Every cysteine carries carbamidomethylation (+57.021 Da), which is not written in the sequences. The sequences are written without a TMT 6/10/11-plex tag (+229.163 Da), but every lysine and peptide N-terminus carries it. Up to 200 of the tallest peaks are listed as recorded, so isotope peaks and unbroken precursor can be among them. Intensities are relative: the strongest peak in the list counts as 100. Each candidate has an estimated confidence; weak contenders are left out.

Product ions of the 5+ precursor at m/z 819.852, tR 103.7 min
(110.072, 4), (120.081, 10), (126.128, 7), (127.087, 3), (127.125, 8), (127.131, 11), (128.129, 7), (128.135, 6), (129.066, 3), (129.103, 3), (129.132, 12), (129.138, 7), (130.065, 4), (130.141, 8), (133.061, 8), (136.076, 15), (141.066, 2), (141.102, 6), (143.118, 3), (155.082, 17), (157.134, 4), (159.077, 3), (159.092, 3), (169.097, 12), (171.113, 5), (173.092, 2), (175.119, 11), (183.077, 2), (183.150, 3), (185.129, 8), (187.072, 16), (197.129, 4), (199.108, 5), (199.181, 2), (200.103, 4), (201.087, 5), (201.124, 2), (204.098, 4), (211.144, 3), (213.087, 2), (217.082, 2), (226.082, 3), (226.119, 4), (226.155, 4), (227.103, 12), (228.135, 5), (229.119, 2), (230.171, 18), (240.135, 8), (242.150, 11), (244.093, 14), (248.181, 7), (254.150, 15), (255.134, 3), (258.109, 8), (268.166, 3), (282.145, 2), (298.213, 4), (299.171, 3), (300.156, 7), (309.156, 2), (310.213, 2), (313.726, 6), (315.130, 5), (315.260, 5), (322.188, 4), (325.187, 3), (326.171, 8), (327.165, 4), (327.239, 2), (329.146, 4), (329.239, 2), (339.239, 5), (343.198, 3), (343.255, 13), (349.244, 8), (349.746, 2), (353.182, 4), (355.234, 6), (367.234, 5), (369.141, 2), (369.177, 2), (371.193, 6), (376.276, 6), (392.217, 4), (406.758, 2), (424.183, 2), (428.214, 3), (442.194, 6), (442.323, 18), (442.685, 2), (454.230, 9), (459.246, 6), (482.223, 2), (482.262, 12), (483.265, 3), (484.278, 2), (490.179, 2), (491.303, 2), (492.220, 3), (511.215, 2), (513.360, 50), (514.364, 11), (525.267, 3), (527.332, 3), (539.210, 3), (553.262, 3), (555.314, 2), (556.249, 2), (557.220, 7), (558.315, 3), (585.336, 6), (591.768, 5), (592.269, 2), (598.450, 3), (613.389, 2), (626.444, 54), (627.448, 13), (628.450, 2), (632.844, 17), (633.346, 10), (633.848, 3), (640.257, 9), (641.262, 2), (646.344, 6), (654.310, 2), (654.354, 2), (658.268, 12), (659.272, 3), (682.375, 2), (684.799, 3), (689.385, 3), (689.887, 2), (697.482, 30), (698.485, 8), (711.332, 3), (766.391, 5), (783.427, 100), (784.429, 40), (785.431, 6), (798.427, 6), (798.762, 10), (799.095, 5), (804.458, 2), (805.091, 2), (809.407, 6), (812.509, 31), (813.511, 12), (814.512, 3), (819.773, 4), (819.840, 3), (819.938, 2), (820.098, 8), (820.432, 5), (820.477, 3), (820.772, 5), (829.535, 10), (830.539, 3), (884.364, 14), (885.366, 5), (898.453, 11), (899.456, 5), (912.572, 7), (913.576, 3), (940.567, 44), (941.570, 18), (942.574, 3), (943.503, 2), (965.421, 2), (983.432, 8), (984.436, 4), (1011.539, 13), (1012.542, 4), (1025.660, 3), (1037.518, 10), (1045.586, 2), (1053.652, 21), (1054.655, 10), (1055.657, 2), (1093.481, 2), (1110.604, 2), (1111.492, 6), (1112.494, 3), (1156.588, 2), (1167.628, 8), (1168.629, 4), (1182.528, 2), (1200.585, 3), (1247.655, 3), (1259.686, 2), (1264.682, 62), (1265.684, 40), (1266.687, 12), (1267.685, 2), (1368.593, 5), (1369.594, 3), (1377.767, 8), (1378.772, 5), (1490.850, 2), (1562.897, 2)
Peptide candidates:
* IVAIADQLPAASDDTPEVQAEGLALLPGVIDPQVHFR 99%
Modified residues: only the fixed ones; Theoretical neutral mass: 4094.1891 Da; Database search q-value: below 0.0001; Precursor neutral mass: 4094.224 Da; Order taken from the database: P9-A24, P32-Q33
Explained peaks:
ion	m/z
immonium H	110.072
immonium F	120.081
tag reporter	126.128
internal PG-CO	127.087
tag reporter	127.125
tag reporter	127.131
tag reporter	128.129
tag reporter	128.135
tag reporter	129.132
tag reporter	129.138
tag reporter	130.141
internal AS-H2O	141.066
internal PA-CO	141.102
internal VA-CO	143.118
internal PG	155.082
internal AI-CO	157.134
internal AS	159.077
internal PA	169.097
internal VA	171.113
internal AE-CO	173.092
y1	175.119
internal AE-H2O	183.077
internal LP-CO	183.150
internal AI	185.129
internal AD	187.072
internal TP	199.108
internal QA	200.103
internal AE	201.087
internal EV-CO	201.124
internal LP	211.144
internal DP	213.087
internal DT	217.082
internal PQ	226.119
internal PE	227.103
internal VQ	228.135
internal EV	229.119
cleaved tag	230.171
internal PAA	240.135
internal QL	242.150
internal DQ	244.093
internal PGV	254.150
internal AEG	258.109
internal LPG	268.166
internal LAL	298.213
internal VQA	299.171
y7^3	300.156
internal ADQ	315.130
a1	315.260
y2	322.188
internal PQV	325.187
internal PEV	326.171
internal PAAS	327.165
internal QAE	329.146
b1	343.255
internal VAIA	355.234
internal LPGV	367.234
internal AIAD	371.193
y6^2	392.217
internal IADQ	428.214
internal PAASD	442.194
b2	442.323
internal DQLP	454.230
y3	459.246
internal PGVID	482.262
internal PGVID+i	483.265
b3	513.360
b3+i	514.364
internal PEVQA	525.267
internal PAASDD	557.220
y4	558.315
a4	598.450
b4	626.444
b4+i	627.448
b4+2i	628.450
y11^2	632.844
y11^2+i	633.346
y11^2+2i	633.848
internal PEVQAE	654.310
y12^2	689.385
y12^2+i	689.887
b5	697.482
b5+i	698.485
y6	783.427
y6+i	784.429
y6+2i	785.431
b6	812.509
b6+i	813.511
b6+2i	814.512
y7	898.453
y7+i	899.456
a7	912.572
a7+i	913.576
b7	940.567
b7+i	941.570
b7+2i	942.574
y8	1011.539
y8+i	1012.542
a8	1025.660
b8	1053.652
b8+i	1054.655
b8+2i	1055.657
y9	1110.604
y10	1167.628
y10+i	1168.629
y11-NH3	1247.655
y11	1264.682
y11+i	1265.684
y11+2i	1266.687
y11+3i	1267.685
y12	1377.767
y12+i	1378.772
y13	1490.850

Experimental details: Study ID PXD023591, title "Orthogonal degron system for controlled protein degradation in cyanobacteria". Species sampled: Synechococcus elongatus PCC 7942 = FACHB-805. Conditions of this sample: strain: PCC 7942; method: TMT labelling, nanoLC-MS/MS Q Exactive HF-X, HCD DDA; mixed conditions: uninduced, 2 h induced, 4 h induced degron system (3 replicates each). Proteins were proteolysed with trypsin.